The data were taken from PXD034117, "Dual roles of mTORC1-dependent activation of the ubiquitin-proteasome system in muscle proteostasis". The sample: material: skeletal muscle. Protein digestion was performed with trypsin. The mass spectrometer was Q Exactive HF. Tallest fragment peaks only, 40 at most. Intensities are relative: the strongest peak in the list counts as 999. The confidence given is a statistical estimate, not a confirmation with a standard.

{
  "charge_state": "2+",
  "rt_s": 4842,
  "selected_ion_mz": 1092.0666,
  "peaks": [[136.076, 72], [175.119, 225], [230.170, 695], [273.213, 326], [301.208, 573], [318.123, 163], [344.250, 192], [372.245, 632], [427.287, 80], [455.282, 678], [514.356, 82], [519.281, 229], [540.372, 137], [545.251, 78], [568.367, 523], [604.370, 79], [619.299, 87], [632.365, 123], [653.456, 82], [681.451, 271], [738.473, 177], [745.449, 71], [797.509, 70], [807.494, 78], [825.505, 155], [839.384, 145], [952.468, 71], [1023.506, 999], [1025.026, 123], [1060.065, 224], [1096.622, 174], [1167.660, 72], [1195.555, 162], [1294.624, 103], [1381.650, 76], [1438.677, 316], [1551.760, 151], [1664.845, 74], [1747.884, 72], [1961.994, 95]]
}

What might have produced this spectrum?
1. [TMT6plex]-AAM[Oxidation]LLGSVGDALGYGNIC[Carbamidomethyl]R 99%

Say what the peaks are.
  136.076 imm Y
  175.119 y1
  230.170 tag ion
  273.213 a1
  301.208 b1
  318.123 y2-NH3
  344.250 a2
  372.245 b2
  455.282 b3-CH4SO
  519.281 b3
  545.251 y4-NH3
  568.367 b4-CH4SO
  604.370 a4
  619.299 y5
  632.365 b4
  681.451 b5-CH4SO
  738.473 b6-CH4SO
  745.449 b5
  825.505 b7-CH4SO
  839.384 y7
  952.468 y8
  1023.506 y9
  1060.065 precursor-CH4SO 2+
  1096.622 b10-CH4SO
  1167.660 b11-CH4SO
  1195.555 y11
  1294.624 y12
  1381.650 y13
  1438.677 y14
  1551.760 y15
  1664.845 y16
  1747.884 y17-CH4SO

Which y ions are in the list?
y1, y5, y7, y8, y9, y11, y12, y13, y14, y15 and y16.

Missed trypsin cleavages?
Zero.

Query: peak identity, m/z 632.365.
The ion at m/z 632.365 is b4, corresponding to the first 4 residues (AAML), charge 1+.

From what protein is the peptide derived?
Inactive ADP-ribosyltransferase ARH2 (Adprhl1, Q8BGK2), residues 6 to 24.